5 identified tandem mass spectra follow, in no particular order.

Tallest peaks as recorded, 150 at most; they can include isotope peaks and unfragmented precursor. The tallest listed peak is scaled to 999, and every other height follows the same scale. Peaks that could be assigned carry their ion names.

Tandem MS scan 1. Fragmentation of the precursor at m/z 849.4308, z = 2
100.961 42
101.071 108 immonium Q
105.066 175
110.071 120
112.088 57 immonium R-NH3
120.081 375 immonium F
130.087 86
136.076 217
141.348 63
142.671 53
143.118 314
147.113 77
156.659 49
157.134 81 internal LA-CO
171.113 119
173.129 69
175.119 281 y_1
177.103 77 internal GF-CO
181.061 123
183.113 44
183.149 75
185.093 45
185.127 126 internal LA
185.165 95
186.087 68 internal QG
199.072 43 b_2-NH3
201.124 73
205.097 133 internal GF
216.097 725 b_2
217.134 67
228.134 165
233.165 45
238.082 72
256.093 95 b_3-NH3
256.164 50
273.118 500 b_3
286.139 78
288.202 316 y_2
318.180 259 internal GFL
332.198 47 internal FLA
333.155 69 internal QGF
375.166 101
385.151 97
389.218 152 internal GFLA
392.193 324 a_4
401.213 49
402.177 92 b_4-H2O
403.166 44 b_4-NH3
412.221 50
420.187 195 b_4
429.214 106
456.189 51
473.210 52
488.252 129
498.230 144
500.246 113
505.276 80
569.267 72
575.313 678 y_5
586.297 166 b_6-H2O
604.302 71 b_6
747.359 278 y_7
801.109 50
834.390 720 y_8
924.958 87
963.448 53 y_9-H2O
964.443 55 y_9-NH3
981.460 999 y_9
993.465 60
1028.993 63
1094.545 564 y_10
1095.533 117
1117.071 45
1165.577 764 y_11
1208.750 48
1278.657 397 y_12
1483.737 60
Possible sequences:
1. SQGFLALFSGDTGEIR, 0.99
Calculated monoisotopic mass: 1696.8420 Da
Error: +2.9 ppm
Cleavages seen: 11 of 15
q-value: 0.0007

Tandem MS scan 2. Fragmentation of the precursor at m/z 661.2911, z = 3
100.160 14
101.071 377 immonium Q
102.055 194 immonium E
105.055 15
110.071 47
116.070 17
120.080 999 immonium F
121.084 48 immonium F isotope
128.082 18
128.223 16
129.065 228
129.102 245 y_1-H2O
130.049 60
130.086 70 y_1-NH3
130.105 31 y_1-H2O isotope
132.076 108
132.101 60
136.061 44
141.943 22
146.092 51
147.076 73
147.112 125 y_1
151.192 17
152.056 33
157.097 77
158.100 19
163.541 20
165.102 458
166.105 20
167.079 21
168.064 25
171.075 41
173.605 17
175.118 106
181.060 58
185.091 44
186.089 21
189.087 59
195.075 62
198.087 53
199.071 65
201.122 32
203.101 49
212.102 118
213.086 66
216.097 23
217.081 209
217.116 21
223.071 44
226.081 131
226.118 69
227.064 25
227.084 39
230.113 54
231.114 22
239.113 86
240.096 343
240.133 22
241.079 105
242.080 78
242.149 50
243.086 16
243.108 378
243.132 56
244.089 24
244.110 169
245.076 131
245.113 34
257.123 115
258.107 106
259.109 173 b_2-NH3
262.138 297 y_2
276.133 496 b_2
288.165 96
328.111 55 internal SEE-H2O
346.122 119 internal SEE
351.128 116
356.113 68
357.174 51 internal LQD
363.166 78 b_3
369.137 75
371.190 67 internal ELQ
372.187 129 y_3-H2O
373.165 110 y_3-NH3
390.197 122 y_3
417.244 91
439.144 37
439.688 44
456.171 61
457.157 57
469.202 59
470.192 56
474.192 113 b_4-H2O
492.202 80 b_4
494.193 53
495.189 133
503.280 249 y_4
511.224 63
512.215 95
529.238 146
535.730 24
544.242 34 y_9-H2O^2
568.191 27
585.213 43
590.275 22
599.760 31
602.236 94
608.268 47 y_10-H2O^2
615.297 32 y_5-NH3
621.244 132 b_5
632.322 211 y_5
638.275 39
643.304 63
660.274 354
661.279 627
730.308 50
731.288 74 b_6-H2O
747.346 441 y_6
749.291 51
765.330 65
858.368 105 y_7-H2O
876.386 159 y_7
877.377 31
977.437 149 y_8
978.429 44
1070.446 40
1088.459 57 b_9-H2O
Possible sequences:
1. FQSEEQQQTEDELQDK, 0.99
Calculated monoisotopic mass: 1980.8549 Da
Error: -1.7 ppm
Cleavages seen: 12 of 15
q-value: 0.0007

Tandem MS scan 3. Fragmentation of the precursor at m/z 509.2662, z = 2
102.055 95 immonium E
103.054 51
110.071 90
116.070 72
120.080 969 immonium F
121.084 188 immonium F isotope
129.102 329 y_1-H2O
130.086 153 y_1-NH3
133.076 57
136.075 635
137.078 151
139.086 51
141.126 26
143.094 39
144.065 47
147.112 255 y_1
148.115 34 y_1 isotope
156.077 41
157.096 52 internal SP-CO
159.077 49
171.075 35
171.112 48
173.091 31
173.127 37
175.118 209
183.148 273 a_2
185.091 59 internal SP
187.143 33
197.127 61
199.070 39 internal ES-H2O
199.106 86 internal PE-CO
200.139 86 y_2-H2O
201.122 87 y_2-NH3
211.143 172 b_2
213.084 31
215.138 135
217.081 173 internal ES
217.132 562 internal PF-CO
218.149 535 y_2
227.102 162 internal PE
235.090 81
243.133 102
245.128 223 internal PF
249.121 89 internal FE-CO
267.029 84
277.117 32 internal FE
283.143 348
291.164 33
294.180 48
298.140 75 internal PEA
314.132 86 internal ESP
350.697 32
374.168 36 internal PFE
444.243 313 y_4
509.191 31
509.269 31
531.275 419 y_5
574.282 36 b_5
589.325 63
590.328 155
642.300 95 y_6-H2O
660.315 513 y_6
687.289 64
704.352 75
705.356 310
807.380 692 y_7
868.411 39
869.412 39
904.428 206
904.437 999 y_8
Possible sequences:
1. LPFESPEAK, 0.99
Calculated monoisotopic mass: 1016.5179 Da
Error: -0.0 ppm
Cleavages seen: 7 of 8
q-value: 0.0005

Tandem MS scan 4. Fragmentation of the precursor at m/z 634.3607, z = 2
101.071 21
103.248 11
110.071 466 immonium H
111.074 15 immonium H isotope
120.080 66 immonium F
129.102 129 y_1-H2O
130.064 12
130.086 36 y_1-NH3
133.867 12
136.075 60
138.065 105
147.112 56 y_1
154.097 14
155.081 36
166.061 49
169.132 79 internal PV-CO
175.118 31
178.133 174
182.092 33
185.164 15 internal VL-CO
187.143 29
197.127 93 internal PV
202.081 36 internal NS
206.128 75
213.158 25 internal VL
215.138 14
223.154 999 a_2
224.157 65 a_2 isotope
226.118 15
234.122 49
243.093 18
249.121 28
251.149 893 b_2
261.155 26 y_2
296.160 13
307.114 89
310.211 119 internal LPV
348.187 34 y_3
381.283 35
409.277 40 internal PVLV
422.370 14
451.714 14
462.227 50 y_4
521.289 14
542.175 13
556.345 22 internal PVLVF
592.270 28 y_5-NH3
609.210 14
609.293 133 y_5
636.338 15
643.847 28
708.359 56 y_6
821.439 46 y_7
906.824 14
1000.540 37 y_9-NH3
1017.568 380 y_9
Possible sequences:
1. HLPVLVFNSNK, 0.99
Calculated monoisotopic mass: 1266.7085 Da
Error: -1.3 ppm
Cleavages seen: 8 of 10
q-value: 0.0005

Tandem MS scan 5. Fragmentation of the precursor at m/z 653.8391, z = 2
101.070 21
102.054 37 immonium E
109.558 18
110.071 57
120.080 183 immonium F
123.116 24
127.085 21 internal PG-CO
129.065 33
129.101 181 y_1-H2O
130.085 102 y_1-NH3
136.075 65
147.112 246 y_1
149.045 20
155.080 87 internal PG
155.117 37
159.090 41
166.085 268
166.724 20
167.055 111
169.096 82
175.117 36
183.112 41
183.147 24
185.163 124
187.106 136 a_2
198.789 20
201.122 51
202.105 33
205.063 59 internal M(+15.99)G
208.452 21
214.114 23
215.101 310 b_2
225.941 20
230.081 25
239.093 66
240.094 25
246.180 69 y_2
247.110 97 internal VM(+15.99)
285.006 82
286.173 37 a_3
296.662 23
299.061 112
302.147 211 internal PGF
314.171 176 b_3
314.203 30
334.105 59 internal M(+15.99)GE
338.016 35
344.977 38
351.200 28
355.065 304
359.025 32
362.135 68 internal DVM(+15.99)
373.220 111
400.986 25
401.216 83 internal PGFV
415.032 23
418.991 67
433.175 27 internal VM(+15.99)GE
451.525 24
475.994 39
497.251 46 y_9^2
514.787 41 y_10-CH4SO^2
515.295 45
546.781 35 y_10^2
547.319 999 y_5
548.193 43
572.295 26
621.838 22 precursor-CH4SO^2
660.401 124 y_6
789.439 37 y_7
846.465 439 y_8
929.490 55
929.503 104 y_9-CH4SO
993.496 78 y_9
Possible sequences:
1. VDVM(+15.99)GEIPGFVK, 0.99
Calculated monoisotopic mass: 1305.6639 Da
Error: -0.2 ppm
Cleavages seen: 8 of 11
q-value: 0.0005

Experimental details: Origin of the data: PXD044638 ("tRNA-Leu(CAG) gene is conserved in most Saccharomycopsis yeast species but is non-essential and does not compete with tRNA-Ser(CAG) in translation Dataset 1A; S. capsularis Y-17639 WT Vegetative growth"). Sample from Saccharomycopsis capsularis. Digestion of the proteins employed trypsin. Spectra were acquired on Q Exactive. Processing: isotope clusters collapsed and converted to charge 1; other peaks left as measured.